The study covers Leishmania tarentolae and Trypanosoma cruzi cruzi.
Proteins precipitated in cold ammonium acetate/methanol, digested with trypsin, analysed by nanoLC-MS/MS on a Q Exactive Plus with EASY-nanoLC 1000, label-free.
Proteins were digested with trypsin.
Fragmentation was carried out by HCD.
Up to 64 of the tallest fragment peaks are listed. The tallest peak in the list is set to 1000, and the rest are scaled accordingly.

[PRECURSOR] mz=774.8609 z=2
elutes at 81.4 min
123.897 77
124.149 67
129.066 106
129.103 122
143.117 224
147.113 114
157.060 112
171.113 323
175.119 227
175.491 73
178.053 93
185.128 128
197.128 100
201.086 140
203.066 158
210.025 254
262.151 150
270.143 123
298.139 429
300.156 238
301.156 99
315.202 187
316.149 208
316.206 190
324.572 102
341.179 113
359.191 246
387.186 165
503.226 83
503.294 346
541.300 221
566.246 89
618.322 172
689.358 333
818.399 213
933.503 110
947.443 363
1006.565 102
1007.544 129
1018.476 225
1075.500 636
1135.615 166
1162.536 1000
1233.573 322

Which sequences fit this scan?
N(+0.98)SLASGAEEADIQSR, 98%

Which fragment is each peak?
{"129.066": "internal GA", "175.119": "y1", "185.128": "internal LA", "201.086": "internal AE", "203.066": "b2", "262.151": "y2", "298.139": "b3-18", "300.156": "internal ADI", "316.149": "b3", "359.191": "a4", "387.186": "b4", "503.294": "y4", "618.322": "y5", "689.358": "y6", "818.399": "y7", "947.443": "y8", "1018.476": "y9", "1075.500": "y10", "1162.536": "y11", "1233.573": "y12"}